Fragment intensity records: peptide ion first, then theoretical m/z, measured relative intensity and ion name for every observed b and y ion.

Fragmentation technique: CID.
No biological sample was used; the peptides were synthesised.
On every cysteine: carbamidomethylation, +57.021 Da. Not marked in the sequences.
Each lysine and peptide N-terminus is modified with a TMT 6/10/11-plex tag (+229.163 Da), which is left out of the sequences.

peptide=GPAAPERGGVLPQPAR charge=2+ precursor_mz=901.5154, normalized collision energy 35
- 287.192 (14) (b1)
- 343.209 (13) (y3)
- 384.244 (5) (b2)
- 455.282 (49) (b3)
- 483.272 (2) (b8^2)
- 526.319 (100) (b4)
- 561.317 (6) (b10^2)
- 568.320 (36) (y5)
- 617.859 (19) (b11^2)
- 623.371 (3) (b5)
- 638.860 (8) (y12^2)
- 666.385 (13) (b12^2)
- 674.378 (19) (y13^2)
- 681.404 (17) (y6)
- 709.897 (3) (y14^2)
- 730.415 (78) (b13^2)
- 752.414 (68) (b6)
- 758.423 (25) (y15^2)
- 778.941 (13) (b14^2)
- 780.473 (6) (y7)
- 814.460 (51) (b15^2)
- 837.494 (73) (y8)
- 894.516 (27) (y9)
- 908.515 (10) (b7)
- 965.537 (5) (b8)
- 1022.558 (5) (b9)
- 1050.617 (36) (y10)
- 1121.626 (22) (b10)
- 1234.711 (70) (b11)
- 1276.712 (10) (y12)
- 1331.763 (8) (b12)
- 1347.749 (3) (y13)
- 1459.822 (46) (b13)
- 1515.839 (3) (y15)
- 1556.875 (6) (b14)
- 1627.912 (41) (b15)

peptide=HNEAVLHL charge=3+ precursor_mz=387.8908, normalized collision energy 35
- 132.102 (7) (y1)
- 184.118 (5) (b1^2)
- 241.160 (38) (y4^2)
- 269.161 (16) (y2)
- 276.679 (2) (y5^2)
- 305.661 (100) (b3^2)
- 341.200 (91) (y6^2)
- 367.229 (85) (b1)
- 390.714 (7) (b5^2)
- 447.256 (25) (b6^2)
- 481.313 (44) (y4)
- 515.785 (56) (b7^2)
- 552.350 (62) (y5)
- 610.315 (2) (b3)
- 681.393 (11) (y6)
- 780.420 (9) (b5)
- 893.504 (7) (b6)

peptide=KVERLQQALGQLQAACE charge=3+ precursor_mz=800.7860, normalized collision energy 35
- 308.091 (10) (y2)
- 379.128 (2) (y3)
- 450.165 (2) (y4)
- 578.224 (2) (y5)
- 587.428 (1) (b1)
- 606.895 (2) (b6^2)
- 670.924 (6) (b7^2)
- 691.308 (3) (y6)
- 706.443 (11) (b8^2)
- 762.985 (16) (b9^2)
- 855.525 (22) (b11^2)
- 876.388 (3) (y8)
- 912.067 (40) (b12^2)
- 976.096 (39) (b13^2)
- 989.472 (4) (y9)
- 1011.615 (60) (b14^2)
- 1047.133 (100) (b15^2)
- 1127.149 (2) (b16^2)

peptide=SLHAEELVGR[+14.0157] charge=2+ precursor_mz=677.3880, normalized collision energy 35
- 246.156 (2) (y2)
- 317.202 (20) (b1)
- 345.224 (4) (y3)
- 358.701 (3) (y6^2)
- 384.216 (20) (b5^2)
- 430.286 (26) (b2)
- 448.737 (100) (b6^2)
- 458.309 (31) (y4)
- 462.749 (4) (y8^2)
- 505.279 (67) (b7^2)
- 519.291 (3) (y9^2)
- 554.814 (27) (b8^2)
- 567.345 (38) (b3)
- 583.324 (15) (b9^2)
- 587.351 (23) (y5)
- 638.382 (30) (b4)
- 716.394 (18) (y6)
- 767.425 (27) (b5)
- 787.431 (53) (y7)
- 896.468 (31) (b6)
- 924.490 (53) (y8)
- 1009.552 (18) (b7)
- 1037.574 (19) (y9)
- 1108.620 (15) (b8)
- 1165.641 (17) (b9)

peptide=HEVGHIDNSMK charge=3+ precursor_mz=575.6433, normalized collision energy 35
- 248.639 (3) (b2^2)
- 326.684 (1) (b4^2)
- 367.229 (5) (b1)
- 376.276 (23) (y1)
- 395.214 (100) (b5^2)
- 451.756 (25) (b6^2)
- 468.755 (2) (y6^2)
- 496.272 (14) (b2)
- 507.316 (26) (y2)
- 509.269 (68) (b7^2)
- 537.284 (9) (y7^2)
- 566.291 (34) (b8^2)
- 594.348 (23) (y3)
- 595.340 (23) (b3)
- 609.807 (22) (b9^2)
- 615.329 (6) (y9^2)
- 652.362 (23) (b4)
- 675.327 (5) (b10^2)
- 679.850 (2) (y10^2)
- 708.391 (30) (y4)
- 789.421 (23) (b5)
- 823.418 (50) (y5)
- 902.505 (2) (b6)
- 936.502 (12) (y6)

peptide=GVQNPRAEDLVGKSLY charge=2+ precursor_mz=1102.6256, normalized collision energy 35
- 386.260 (2) (b2)
- 514.319 (7) (b3)
- 598.815 (6) (b9^2)
- 628.362 (18) (b4)
- 725.414 (3) (b5)
- 739.455 (6) (y4)
- 740.422 (8) (y11^2)
- 788.948 (9) (y12^2)
- 796.477 (23) (y5)
- 845.970 (4) (y13^2)
- 881.515 (8) (b6)
- 895.545 (10) (y6)
- 909.999 (2) (y14^2)
- 912.031 (38) (b13^2)
- 952.553 (3) (b7)
- 955.547 (26) (b14^2)
- 959.533 (2) (y15^2)
- 1008.629 (79) (y7)
- 1012.089 (48) (b15^2)
- 1081.595 (19) (b8)
- 1123.656 (11) (y8)
- 1196.622 (100) (b9)
- 1252.699 (2) (y9)
- 1309.706 (5) (b10)
- 1323.736 (7) (y10)
- 1408.775 (12) (b11)
- 1465.796 (5) (b12)
- 1479.837 (2) (y11)
- 1576.890 (7) (y12)
- 1690.932 (1) (y13)

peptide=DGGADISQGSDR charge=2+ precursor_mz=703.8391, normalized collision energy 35
- 345.197 (36) (b1)
- 402.219 (2) (b2)
- 434.199 (4) (y4)
- 459.240 (4) (b3)
- 530.277 (5) (b4)
- 531.744 (1) (y11^2)
- 562.258 (2) (y5)
- 645.304 (100) (b5)
- 649.290 (10) (y6)
- 758.388 (14) (b6)
- 762.374 (89) (y7)
- 845.420 (8) (b7)
- 877.401 (4) (y8)
- 948.438 (2) (y9)
- 973.479 (9) (b8)
- 1005.460 (4) (y10)
- 1030.500 (4) (b9)
- 1062.481 (58) (y11)
- 1117.532 (2) (b10)
- 1232.559 (32) (b11)

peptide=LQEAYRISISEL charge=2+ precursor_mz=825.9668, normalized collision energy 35
- 343.254 (15) (b1)
- 409.243 (1) (y7^2)
- 471.313 (10) (b2)
- 490.774 (5) (y8^2)
- 495.782 (10) (b6^2)
- 526.293 (2) (y9^2)
- 548.293 (2) (y5)
- 552.324 (4) (b7^2)
- 590.814 (4) (y10^2)
- 595.840 (18) (b8^2)
- 600.355 (16) (b3)
- 652.382 (11) (b9^2)
- 654.843 (6) (y11^2)
- 661.377 (23) (y6)
- 671.393 (13) (b4)
- 695.898 (28) (b10^2)
- 760.420 (100) (b11^2)
- 834.456 (6) (b5)
- 980.541 (10) (y8)
- 990.557 (4) (b6)
- 1051.578 (17) (y9)
- 1103.641 (4) (b7)
- 1180.621 (7) (y10)
- 1190.673 (2) (b8)
- 1303.757 (4) (b9)
- 1308.679 (12) (y11)
- 1390.789 (1) (b10)